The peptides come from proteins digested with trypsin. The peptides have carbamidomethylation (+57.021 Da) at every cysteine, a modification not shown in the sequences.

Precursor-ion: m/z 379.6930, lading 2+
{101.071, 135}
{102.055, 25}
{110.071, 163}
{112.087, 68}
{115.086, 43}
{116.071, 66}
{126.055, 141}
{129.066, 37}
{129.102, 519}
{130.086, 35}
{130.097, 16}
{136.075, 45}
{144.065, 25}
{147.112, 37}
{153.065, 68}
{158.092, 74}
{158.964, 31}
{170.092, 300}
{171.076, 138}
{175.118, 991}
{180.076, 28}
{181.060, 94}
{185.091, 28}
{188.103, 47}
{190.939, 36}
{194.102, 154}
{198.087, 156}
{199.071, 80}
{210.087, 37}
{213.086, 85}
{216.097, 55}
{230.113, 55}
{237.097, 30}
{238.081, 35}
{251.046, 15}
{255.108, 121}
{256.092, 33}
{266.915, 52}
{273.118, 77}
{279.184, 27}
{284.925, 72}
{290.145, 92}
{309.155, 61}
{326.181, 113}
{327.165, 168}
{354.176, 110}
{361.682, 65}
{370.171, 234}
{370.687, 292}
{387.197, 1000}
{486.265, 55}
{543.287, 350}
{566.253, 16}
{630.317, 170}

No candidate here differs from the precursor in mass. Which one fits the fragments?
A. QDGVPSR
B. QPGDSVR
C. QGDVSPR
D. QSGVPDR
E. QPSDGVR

D, namely QSGVPDR. A count of matched b and y ions gives 2 for A, 2 for B, 2 for C, 8 for D and 2 for E.

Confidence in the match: 0.99
Marked peaks: 175.118 [y1] | 290.145 [y2] | 387.197 [y3] | 486.265 [y4] | 543.287 [y5] | 630.317 [y6] | 216.097 [b2] | 273.118 [b3] | 158.092 [y1-NH3] | 370.171 [y3-NH3] | 198.087 [b2-H2O] | 199.071 [b2-NH3] | 255.108 [b3-H2O] | 256.092 [b3-NH3] | 354.176 [b4-H2O] | 566.253 [b6-H2O] | 101.071 [a1] | 188.103 [a2] | 370.687 [precursor-H2O++] | 185.091 [internal-PD-CO] | 213.086 [internal-PD] | 112.087 [immonium R-NH3]